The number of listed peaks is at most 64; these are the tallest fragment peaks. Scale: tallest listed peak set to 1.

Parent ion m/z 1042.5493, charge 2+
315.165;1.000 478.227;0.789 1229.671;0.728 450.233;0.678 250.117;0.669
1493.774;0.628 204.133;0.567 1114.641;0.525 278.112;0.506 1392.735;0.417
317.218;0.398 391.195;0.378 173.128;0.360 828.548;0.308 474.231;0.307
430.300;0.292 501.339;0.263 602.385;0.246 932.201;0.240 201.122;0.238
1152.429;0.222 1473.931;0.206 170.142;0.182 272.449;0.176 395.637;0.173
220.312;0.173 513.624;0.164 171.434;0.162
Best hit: TVNYITYDGGGDLLTALLGK (confidence 0.99)
Modified residues: none
Elemental formula: C94H150N22O31
Calculated monoisotopic mass: 2083.0837 Da
Matched intensity: 82%
Bond coverage: 13 of 19
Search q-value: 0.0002
Neutral mass: 2083.084 Da
Residues the ladder does not order: T1-V2, G9-D12, G19-K20
Explained peaks:
204.133: y2
317.218: y3
430.300: y4
501.339: y5
602.385: y6
828.548: y8
1114.641: y12
1229.671: y13
1392.735: y14
1493.774: y15
201.122: b2
315.165: b3
478.227: b4
173.128: a2
450.233: a4
250.117: internal NY-CO
278.112: internal NY
391.195: internal NYI

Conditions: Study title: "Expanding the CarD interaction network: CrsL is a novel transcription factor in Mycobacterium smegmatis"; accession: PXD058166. Source species: Mycolicibacterium smegmatis. Sample conditions: material: cells; genotype: CarD-FLAG; treatment: anhydrotetracycline induction; dose: 1 ng/mL anhydrotetracycline; time: stationary phase (24 h); medium: Middlebrook 7H9 with 0.2% glycerol and 0.05% Tween 80; extract: anti-FLAG immunoprecipitation eluate. Enzyme: trypsin. Setup: Orbitrap Fusion Lumos, HCD.